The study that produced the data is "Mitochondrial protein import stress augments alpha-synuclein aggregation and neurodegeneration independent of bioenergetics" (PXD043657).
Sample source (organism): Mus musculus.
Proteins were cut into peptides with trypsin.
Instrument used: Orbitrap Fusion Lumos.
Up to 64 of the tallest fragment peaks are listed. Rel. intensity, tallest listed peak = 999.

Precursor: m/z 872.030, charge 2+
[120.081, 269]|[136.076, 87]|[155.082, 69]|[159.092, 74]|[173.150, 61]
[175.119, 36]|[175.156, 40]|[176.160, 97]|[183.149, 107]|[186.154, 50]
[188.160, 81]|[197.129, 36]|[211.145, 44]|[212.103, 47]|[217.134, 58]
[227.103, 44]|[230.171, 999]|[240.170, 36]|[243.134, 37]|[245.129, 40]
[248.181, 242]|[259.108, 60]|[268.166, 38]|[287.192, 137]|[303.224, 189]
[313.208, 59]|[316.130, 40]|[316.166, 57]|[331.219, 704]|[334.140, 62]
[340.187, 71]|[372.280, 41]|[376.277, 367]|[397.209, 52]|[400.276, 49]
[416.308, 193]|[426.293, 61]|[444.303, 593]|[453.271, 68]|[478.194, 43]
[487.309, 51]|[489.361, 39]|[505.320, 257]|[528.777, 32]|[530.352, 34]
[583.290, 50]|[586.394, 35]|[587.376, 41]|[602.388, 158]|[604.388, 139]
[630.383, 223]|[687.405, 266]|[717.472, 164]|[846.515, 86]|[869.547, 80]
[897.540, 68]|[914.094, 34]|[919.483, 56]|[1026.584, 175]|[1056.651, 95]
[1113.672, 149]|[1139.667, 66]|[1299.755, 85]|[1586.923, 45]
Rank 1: [+229.1629]-TIWGPLELVEK[+229.1629] - high
Mods: a TMT 6/10/11-plex tag on the N-terminus and a TMT 6/10/11-plex tag on K11 | Formula: C77[13C]8H137N15[15N]2O21 | Matched intensity: 73% | Protein: RUN and FYVE domain-containing protein 2 (Rufy2, Q8R4C2) | Position in protein: 70-80 | Protein's organism: Mus musculus | Neutral mass: 1742.045 Da | Order not shown by the fragments: P5-L6
Ion assignments: intact tag 230.171, b1 331.219, b2 444.303, y1 376.277, b4 687.405, y2 505.320, b3 630.383, a2 416.308, a1 303.224, b7 1026.584, y4 717.472, a3 602.388, y8 1113.672, y3 604.388, int PL-CO 183.149, y7 1056.651, y5 846.515, y9 1299.755, a6 869.547, immonium W 159.092, int PLE 340.187, int GP 155.082, int PLEL 453.271, b6 897.540, b8 1139.667, b2-H2O 426.293, int GPLE 397.209, y2-H2O 487.309, int PL 211.145, int GPL 268.166, int LE 243.134